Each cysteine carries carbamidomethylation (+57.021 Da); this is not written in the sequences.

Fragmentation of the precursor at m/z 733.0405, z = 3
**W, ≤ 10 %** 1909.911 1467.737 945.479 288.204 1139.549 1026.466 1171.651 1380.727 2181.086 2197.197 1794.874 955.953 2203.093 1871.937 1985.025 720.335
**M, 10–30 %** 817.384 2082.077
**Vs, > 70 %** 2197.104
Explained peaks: y2 +LR 288.204, y6 720.335, y7 +P 817.384, y8 +K 945.479, y10 +LI 1171.651, y16 1871.937, y17 +I 1985.025, y18 +P 2082.077, b9 1026.466, b10 +L 1139.549, b12 +IK 1380.727, b16 1794.874, b17 +D 1909.911, precursor 2197.104
Candidates, best first:
#1 DPITCRPADLIKPGMEDLR: very strong
Mass error: -1.6 ppm
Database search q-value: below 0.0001
Species: Akkermansia muciniphila
Stretches of unproven order: T4-D9, G14-E16, L18-R19

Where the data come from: Species of origin: Akkermansia muciniphila ATCC BAA-835. Proteins were digested with trypsin. MS used: timsTOF Pro.